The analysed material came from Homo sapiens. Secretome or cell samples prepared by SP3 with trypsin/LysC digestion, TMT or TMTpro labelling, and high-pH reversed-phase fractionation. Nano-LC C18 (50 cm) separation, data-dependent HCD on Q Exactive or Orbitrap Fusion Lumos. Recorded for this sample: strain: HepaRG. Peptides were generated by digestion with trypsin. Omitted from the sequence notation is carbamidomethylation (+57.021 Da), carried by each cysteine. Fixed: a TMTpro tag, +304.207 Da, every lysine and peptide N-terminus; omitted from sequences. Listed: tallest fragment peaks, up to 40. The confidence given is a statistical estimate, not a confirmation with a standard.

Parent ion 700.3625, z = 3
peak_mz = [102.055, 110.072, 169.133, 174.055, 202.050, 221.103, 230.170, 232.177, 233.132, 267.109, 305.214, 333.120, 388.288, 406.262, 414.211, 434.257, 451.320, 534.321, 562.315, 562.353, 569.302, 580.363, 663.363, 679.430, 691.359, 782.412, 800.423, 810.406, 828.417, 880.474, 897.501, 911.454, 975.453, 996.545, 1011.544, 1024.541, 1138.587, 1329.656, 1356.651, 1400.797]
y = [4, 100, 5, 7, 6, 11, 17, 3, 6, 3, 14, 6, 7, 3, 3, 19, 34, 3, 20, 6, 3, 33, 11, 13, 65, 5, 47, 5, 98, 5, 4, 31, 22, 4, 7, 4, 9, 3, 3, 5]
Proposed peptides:
* EQEHM[Oxidation]INW[Dioxidation]VEK 0.90
Modified residues: oxidation on M5 and dioxidation on W8
Calculated monoisotopic mass: 2098.0650 Da
Error: +0.3 ppm
Matched intensity: 87%
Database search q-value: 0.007
From protein: ATP synthase peripheral stalk subunit b, mitochondrial (ATP5PB, P24539)
Organism: Homo sapiens
Residues the ladder does not order: none
Fragment annotation: y(1)+ = 451.320; y(2)+ = 580.363; y(3)+ = 679.430; y(4)+ = 897.501; y(5)+ = 1011.544; b(1)+ = 434.257; b(2)+ = 562.315; b(3)+ = 691.359; b(4)+ = 828.417; b(5)+ = 975.453; y(2)-H2O+ = 562.353; y(4)-NH3+ = 880.474; b(4)-H2O+ = 810.406; b(5)-CH4SO+ = 911.454; b(6)-CH4SO+ = 1024.541; b(7)-CH4SO+ = 1138.587; b(8)-CH4SO+ = 1356.651; a(1)+ = 406.262; a(2)+ = 534.321; a(3)+ = 663.363; a(4)+ = 800.423; int. EH = 267.109; int. NW[Dioxidation] = 333.120; immonium E = 102.055; immonium H = 110.072; tag ion = 305.214